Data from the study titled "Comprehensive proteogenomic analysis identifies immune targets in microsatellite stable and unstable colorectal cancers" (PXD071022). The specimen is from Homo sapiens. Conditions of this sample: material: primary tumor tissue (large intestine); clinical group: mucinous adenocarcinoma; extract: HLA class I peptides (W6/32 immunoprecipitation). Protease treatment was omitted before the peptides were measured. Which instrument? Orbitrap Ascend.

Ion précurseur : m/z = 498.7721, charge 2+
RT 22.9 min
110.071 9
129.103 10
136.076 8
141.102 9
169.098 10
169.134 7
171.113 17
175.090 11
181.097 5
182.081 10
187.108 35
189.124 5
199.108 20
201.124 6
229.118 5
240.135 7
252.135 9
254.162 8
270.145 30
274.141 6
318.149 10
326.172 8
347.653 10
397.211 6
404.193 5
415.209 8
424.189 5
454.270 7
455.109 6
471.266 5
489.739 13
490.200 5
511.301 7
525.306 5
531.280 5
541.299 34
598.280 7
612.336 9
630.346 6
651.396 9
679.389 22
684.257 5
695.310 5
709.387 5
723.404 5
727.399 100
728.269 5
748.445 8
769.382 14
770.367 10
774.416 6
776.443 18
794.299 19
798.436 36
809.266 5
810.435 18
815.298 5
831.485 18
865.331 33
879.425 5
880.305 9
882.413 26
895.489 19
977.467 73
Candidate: TPAPVEKSPA - 0.99
Mods: none
Calculated mass: 995.5288 Da
Precursor error: +0.9 ppm
Explained intensity: 44%
Neutral mass: 995.530 Da
Order taken from the database: E6-K7, P9-A10
Ions assigned:
110.071 9 "?"
129.103 10 "?"
136.076 8 "?"
141.102 9 "?"
169.098 10 "y2-18"
169.134 7 "?"
171.113 17 "a2"
175.090 11 "?"
181.097 5 "b2-18"
182.081 10 "?"
187.108 35 "y2"
189.124 5 "?"
199.108 20 "b2"
201.124 6 "?"
229.118 5 "?"
240.135 7 "?"
252.135 9 "b3-18"
254.162 8 "?"
270.145 30 "b3"
274.141 6 "y3"
318.149 10 "?"
326.172 8 "int(PVE)"
347.653 10 "?"
397.211 6 "b8-17^2+"
404.193 5 "?"
415.209 8 "?"
424.189 5 "?"
454.270 7 "?"
455.109 6 "?"
471.266 5 "?"
489.739 13 "?"
490.200 5 "?"
511.301 7 "?"
525.306 5 "?"
531.280 5 "y5"
541.299 34 "int(PVEKS)"
598.280 7 "?"
612.336 9 "y6-18"
630.346 6 "y6"
651.396 9 "?"
679.389 22 "?"
684.257 5 "?"
695.310 5 "?"
709.387 5 "y7-18"
723.404 5 "b7"
727.399 100 "y7"
728.269 5 "?"
748.445 8 "?"
769.382 14 "?"
770.367 10 "?"
774.416 6 "?"
776.443 18 "?"
794.299 19 "?"
798.436 36 "y8"
809.266 5 "?"
810.435 18 "b8"
815.298 5 "?"
831.485 18 "?"
865.331 33 "?"
879.425 5 "?"
880.305 9 "?"
882.413 26 "?"
895.489 19 "y9"
977.467 73 "?"
Probably mixed in: MADGHTDSY, charge 2, m/z 498.69; its peaks: y1 (182.081) | b7 (728.269) | y7 (794.299) | b8 (815.298) | y8 (865.331)